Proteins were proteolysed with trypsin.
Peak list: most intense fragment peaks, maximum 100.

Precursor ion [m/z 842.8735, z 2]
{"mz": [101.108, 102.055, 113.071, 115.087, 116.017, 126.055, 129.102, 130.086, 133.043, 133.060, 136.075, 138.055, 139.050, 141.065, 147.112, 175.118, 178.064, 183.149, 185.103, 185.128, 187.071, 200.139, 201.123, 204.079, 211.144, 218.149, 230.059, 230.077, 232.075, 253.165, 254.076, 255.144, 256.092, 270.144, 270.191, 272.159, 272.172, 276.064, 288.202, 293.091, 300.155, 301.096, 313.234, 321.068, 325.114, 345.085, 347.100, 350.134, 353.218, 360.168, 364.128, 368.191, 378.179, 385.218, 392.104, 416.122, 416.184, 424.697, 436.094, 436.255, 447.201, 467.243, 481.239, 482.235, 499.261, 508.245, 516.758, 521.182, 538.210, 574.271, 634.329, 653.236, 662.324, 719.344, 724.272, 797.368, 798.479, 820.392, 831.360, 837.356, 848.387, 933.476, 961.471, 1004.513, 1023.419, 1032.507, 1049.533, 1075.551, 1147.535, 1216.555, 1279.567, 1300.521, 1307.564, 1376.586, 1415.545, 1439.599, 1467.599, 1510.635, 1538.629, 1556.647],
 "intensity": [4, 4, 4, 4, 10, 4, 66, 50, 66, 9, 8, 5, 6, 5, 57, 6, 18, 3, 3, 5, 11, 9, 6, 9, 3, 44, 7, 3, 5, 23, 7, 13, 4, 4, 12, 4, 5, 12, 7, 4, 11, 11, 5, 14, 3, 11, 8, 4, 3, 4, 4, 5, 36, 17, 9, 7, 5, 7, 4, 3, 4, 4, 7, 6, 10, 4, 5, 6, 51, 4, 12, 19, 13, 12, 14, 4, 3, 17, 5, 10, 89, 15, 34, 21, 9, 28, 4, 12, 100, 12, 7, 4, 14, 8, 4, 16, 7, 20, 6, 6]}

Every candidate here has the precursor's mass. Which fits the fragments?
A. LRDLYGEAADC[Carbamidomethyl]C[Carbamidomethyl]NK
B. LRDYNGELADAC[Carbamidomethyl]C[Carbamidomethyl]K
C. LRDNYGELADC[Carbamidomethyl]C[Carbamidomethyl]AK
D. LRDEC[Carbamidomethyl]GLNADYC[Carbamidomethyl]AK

Result: C, LRDNYGELADC[Carbamidomethyl]C[Carbamidomethyl]AK.

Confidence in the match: 0.99
Annotated peaks: 147.112 (y1+), 218.149 (y2+), 378.179 (y3+), 538.210 (y4+), 653.236 (y5+), 724.272 (y6+), 837.356 (y7+), 1023.419 (y9+), 1300.521 (y11+), 1415.545 (y12+), 270.191 (b2+), 385.218 (b3+), 499.261 (b4+), 662.324 (b5+), 719.344 (b6+), 848.387 (b7+), 424.697 (b7++), 961.471 (b8+), 481.239 (b8++), 1032.507 (b9+), 516.758 (b9++), 1147.535 (b10+), 574.271 (b10++), 1307.564 (b11+), 1467.599 (b12+), 1538.629 (b13+), 129.102 (y1-H2O+), 130.086 (y1-NH3+), 200.139 (y2-H2O+), 201.123 (y2-NH3+), 360.168 (y3-H2O+), 521.182 (y4-NH3+), 253.165 (b2-NH3+), 368.191 (b3-NH3+), 482.235 (b4-NH3+), 831.360 (b7-NH3+), 416.184 (b7-NH3++), 508.245 (b9-NH3++), 634.329 (a5+), 820.392 (a7+), 933.476 (a8+), 1004.513 (a9+), 1279.567 (a11+), 1439.599 (a12+), 1510.635 (a13+), 185.128 (internal LA), 187.071 (internal GE), 204.079 (internal C[Carbamidomethyl]A-CO), 230.077 (internal DN), 232.075 (internal C[Carbamidomethyl]A), 276.064 (internal DC[Carbamidomethyl]), 300.155 (internal GEL), 321.068 (internal C[Carbamidomethyl]C[Carbamidomethyl]), 347.100 (internal ADC[Carbamidomethyl]), 350.134 (internal YGE), 392.104 (internal C[Carbamidomethyl]C[Carbamidomethyl]A), 436.094 (internal DC[Carbamidomethyl]C[Carbamidomethyl]), 101.108 (Imm-K), 102.055 (Imm-E), 133.043 (Imm-C(cam)), 136.075 (Imm-Y)